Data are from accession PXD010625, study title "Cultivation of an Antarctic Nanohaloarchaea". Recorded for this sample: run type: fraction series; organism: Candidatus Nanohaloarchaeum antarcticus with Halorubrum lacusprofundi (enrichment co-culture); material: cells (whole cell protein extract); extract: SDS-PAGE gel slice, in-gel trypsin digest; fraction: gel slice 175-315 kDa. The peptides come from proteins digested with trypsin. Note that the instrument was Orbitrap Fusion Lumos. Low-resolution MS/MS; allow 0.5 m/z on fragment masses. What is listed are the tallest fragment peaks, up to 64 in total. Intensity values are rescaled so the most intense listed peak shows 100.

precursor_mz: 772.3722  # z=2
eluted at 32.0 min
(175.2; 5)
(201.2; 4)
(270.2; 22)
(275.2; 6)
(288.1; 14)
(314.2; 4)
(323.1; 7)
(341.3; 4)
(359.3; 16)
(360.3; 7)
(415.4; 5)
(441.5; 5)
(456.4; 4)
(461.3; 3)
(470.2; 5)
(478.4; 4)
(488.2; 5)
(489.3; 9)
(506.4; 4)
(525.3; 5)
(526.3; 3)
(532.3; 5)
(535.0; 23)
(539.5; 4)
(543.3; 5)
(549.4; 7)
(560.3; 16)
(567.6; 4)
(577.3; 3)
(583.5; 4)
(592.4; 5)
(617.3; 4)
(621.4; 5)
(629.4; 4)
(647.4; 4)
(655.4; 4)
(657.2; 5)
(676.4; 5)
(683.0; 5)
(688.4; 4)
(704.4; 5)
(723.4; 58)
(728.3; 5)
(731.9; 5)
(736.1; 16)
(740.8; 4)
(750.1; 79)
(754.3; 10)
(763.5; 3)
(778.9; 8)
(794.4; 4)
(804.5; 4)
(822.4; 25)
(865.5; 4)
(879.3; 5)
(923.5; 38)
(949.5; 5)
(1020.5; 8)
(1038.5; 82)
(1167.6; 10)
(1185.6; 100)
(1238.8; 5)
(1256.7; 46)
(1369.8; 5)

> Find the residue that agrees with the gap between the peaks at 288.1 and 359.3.
The gap is 71.2, which matches alanine (A), residue mass 71.0.

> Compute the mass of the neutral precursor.
First m/z − 1.00728, then × 2: 1542.730 Da.

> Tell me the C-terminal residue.
Arginine, R.

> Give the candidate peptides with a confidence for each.
SSLAFDTVYAEGQR [high, 99%]

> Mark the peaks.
[(489.3, "y4"), (560.3, "y5"), (723.4, "y6"), (822.4, "y7"), (923.5, "y8"), (1038.5, "y9"), (1185.6, "y10"), (1256.7, "y11"), (288.1, "b3"), (359.3, "b4"), (506.4, "b5"), (621.4, "b6"), (543.3, "y5-NH3"), (1020.5, "y9-H2O"), (1167.6, "y10-H2O"), (270.2, "b3-H2O"), (341.3, "b4-H2O"), (488.2, "b5-H2O"), (704.4, "b7-H2O"), (478.4, "a5"), (763.5, "precursor-H2O++")]

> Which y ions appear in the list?
y4, y5, y6, y7, y8, y9, y10 and y11.

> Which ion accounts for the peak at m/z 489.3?
m/z 489.3 is labelled y4, which refers to the last 4 residues (EGQR), charge 1+.

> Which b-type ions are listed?
b3, b4, b5 and b6.

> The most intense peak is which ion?
The ion y10 accounts for m/z 1185.6: the last 10 residues (FDTVYAEGQR), charge 1+.